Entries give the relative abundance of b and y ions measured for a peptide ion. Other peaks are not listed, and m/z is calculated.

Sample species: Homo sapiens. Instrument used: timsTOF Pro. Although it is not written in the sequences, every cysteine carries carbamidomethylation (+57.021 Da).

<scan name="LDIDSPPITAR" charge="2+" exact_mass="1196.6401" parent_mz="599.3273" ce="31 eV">
<MZ>229.118 342.202 347.204 457.229 544.261 557.341 654.393 741.425 856.452 969.536 1084.563</MZ>
<intensity>44 26 46 37 26 55 93 78 100 68 30</intensity>
<label>"b2" "b3" "y3" "b4" "b5" "y5" "y6" "y7" "y8" "y9" "y10"</label>
</scan>

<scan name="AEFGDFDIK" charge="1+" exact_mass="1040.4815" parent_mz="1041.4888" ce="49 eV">
<MZ>375.224 405.177 520.204 522.292 667.272 895.383</MZ>
<intensity>84 100 57 73 43 58</intensity>
<label>"y3" "b4" "b5" "y4" "b6" "b8"</label>
</scan>

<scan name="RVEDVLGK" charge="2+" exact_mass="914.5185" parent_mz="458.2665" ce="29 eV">
<MZ>317.218 385.219 416.287 500.246 531.314 599.315 660.356 712.399 759.425 769.420</MZ>
<intensity>8 9 9 100 8 40 6 29 5 15</intensity>
<label>"y3" "b3" "y4" "b4" "y5" "b5" "y6" "b6" "y7" "b7"</label>
</scan>

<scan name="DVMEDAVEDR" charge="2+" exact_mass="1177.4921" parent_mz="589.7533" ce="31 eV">
<MZ>518.257 589.294 661.250 704.321 833.364 964.404</MZ>
<intensity>39 60 34 47 100 68</intensity>
<label>"y4" "y5" "b6" "y6" "y7" "y8"</label>
</scan>